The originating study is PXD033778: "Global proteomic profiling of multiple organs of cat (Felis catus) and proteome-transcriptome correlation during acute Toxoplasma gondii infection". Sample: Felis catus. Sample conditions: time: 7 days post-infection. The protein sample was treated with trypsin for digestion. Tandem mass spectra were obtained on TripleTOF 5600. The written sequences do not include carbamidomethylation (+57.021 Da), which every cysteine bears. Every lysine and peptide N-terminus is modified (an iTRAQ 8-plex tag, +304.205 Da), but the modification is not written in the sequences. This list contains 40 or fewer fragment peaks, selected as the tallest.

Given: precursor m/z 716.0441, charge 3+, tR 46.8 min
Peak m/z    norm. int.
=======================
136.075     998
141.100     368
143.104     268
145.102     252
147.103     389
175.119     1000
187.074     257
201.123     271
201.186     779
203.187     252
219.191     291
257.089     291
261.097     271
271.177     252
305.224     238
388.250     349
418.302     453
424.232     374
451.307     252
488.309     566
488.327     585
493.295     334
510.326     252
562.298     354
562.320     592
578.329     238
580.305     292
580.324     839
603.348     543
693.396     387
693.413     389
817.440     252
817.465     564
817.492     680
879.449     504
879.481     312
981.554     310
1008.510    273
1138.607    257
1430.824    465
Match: TSSIADEGTYTLDSILR, high
Mods: only the fixed ones
Theoretical neutral mass: 2145.1108 Da
Precursor mass error: -0.2 ppm
Cleavages seen: 9 of 16
Protein: Myosin VA (MYO5A, A0ABI7XB89)
Position in protein: 1675-1691
Species: Felis catus
Residues whose order the peaks leave open: T1-S2, A5-D6, G8-Y10, T11-L12, S14-L16
Explained peaks: y1 (175.119) | immonium Y (136.075) | b3 (580.324) | b3-H2O (562.320) | y4 (488.327) | y7 (817.465) | y5 (603.348) | b4 (693.413) | b2 (493.295) | b6 (879.481) | b7 (1008.510) | int. SI (201.123) | y10 (1138.607) | y2-NH3 (271.177)